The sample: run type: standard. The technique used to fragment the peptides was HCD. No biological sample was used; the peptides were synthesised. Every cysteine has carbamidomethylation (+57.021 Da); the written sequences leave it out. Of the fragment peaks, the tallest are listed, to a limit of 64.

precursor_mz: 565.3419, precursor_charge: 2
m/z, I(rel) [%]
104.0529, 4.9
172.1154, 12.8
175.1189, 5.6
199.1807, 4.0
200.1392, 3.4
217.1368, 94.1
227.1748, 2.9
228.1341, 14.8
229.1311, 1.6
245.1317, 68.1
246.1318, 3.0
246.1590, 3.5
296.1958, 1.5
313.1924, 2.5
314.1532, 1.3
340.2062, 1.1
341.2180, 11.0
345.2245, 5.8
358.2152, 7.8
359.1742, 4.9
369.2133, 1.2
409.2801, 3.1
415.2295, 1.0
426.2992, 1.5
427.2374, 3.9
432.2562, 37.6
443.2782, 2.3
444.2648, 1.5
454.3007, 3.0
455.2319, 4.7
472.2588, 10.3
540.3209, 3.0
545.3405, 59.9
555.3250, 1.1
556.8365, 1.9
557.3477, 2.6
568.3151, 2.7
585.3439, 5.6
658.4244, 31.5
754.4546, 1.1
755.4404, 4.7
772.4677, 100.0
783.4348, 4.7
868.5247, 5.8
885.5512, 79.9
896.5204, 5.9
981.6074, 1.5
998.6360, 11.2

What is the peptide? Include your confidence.
MLINLLSVAR
Probability: 0.99

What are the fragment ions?
| m/z | ion |
|---|---|
| 104.0529 | imm M |
| 175.1189 | y1 |
| 199.1807 | internal LI-CO |
| 200.1392 | internal IN-CO |
| 217.1368 | a2 |
| 227.1748 | internal LI |
| 228.1341 | internal IN |
| 229.1311 | y2-NH3 |
| 245.1317 | b2 |
| 246.1590 | y2 |
| 340.2062 | b3-H2O |
| 341.2180 | internal LIN |
| 345.2245 | y3 |
| 358.2152 | b3 |
| 415.2295 | y4-NH3 |
| 432.2562 | y4 |
| 443.2782 | y8^2 |
| 444.2648 | a4 |
| 454.3007 | internal LINL |
| 455.2319 | b4-NH3 |
| 472.2588 | b4 |
| 545.3405 | y5 |
| 557.3477 | a5 |
| 568.3151 | b5-NH3 |
| 585.3439 | b5 |
| 658.4244 | y6 |
| 754.4546 | y7-H2O |
| 755.4404 | y7-NH3 |
| 772.4677 | y7 |
| 868.5247 | y8-NH3 |
| 885.5512 | y8 |
| 981.6074 | y9-NH3 |
| 998.6360 | y9 |

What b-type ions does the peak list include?
b2, b3, b4 and b5.

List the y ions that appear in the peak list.
y1, y2, y3, y4, y5, y6, y7, y8 and y9.